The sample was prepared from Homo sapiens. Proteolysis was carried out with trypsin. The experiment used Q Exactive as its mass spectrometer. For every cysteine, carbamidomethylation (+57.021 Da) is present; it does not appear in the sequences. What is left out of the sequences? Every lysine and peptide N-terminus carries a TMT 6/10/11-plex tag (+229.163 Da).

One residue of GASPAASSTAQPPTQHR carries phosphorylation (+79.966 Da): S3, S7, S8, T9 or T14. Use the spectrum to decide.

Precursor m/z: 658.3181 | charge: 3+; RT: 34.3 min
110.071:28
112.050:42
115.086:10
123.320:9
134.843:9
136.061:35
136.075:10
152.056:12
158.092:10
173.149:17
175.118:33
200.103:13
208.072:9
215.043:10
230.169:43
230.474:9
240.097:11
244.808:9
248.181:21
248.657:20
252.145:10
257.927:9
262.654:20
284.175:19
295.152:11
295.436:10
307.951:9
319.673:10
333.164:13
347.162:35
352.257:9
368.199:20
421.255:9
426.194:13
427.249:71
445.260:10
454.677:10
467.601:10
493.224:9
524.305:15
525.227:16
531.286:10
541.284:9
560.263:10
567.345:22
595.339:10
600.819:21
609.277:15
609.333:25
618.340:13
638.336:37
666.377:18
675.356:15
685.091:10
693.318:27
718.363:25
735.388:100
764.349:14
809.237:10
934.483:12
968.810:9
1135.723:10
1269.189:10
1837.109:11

The modified residue is S3: GAS[+79.9663]PAASSTAQPPTQHR. Evidence: b(3) at 525.227, b(5) at 693.318 and b(6) at 764.349. Fits S3. Does not fit S7. Looking at b(3) at 525.227, b(5) at 693.318 and b(6) at 764.349, the match is with S3, not with S8. The assignment to S3 agrees with b(3) at 525.227, b(5) at 693.318 and b(6) at 764.349, while the assignment to T9 does not.

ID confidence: 99%
Fragment matches:
110.07 → imm H
158.09 → y(1)-17
175.12 → y(1)
200.10 → internal AQ
230.17 → tag ion
295.15 → y(2)-17
319.67 → y(5)^2
368.20 → y(6)^2
427.25 → b(3)-98
524.31 → b(4)-98
525.23 → b(3)
541.28 → y(4)
595.34 → b(5)-98
638.34 → y(5)
666.38 → b(6)-98
693.32 → b(5)
718.36 → y(6)-17
735.39 → y(6)
764.35 → b(6)
934.48 → y(8)